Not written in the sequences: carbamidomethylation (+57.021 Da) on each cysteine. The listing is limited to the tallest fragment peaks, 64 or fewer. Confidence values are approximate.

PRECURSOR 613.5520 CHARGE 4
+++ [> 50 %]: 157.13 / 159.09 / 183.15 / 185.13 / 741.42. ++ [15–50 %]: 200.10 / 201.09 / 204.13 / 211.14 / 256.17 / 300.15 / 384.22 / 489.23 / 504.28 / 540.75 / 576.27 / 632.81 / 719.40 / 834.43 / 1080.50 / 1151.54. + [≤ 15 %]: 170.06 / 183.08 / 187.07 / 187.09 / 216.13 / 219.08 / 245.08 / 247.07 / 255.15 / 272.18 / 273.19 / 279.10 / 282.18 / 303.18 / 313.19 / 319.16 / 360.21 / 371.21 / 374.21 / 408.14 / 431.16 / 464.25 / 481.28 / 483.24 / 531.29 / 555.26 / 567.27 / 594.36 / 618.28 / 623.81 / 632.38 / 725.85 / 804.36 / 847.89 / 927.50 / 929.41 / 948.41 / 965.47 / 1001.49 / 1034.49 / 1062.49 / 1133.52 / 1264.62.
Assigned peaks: 159.09 (W immonium), 157.13 (a2), 185.13 (b2), 183.15 (int(PI-CO)), 576.27 (y11 2+), 204.13 (y2), 632.81 (y12 2+), 1151.54 (y11), 211.14 (int(PI)), 489.23 (int(PIYD)), 200.10 (int(AQ)), 504.28 (y5), 719.40 (y7), 1080.50 (y10), 834.43 (y8), 540.75 (y10 2+), 384.22 (b4), 256.17 (b3), 279.10 (int(YD)), 483.24 (y9 2+), 618.28 (int(PIYDE)), 965.47 (y9), 408.14 (int(YDE)), 319.16 (y3), 929.41 (y16 2+), 567.27 (y11-H2O 2+), 1264.62 (y12), 245.08 (int(DE)), 725.85 (y13 2+), 1001.49 (b9), 804.36 (int(PIYDEW)), 431.16 (int(DEW)), 374.21 (int(PIY)), 594.36 (b6), 847.89 (y15 2+), 360.21 (y7 2+), 632.38 (y6), 481.28 (b5), 219.08 (int(DM-CO)), 1062.49 (y10-H2O), 464.25 (b5-NH3), 623.81 (y12-H2O 2+), 247.07 (int(DM)), 216.13 (int(SK)), 1034.49 (y18 2+), 1133.52 (y11-H2O), 187.07 (int(AD)), 313.19 (int(LAQ))
Rank 1: ALAQPIYDEWLADMDSKGKDGK
Est. probability: 0.99
Mods: none
Precursor mass error: +0.0 ppm
Backbone bonds with an ion: 17 of 21
Precursor neutral mass: 2450.179 Da
Order not fixed by the main ion series: A1-L2, D8-E9, G18-K19, G21-K22
Another precursor seems to contribute: EAVWPLLDAGR [z=2] - 201.09 (b2), 300.15 (b3), 303.18 (y3), 531.29 (y5), 741.42 (y7), 927.50 (y8)

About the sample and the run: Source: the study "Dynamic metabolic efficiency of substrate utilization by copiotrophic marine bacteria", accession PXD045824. Species listed for the study: Alteromonas macleodii and Ruegeria pomeroyi DSS-3. Sample conditions: strain: DSS-3; material: cells; medium: glucose + acetate. Protein cleavage by trypsin. The mass spectrometer was Orbitrap Fusion.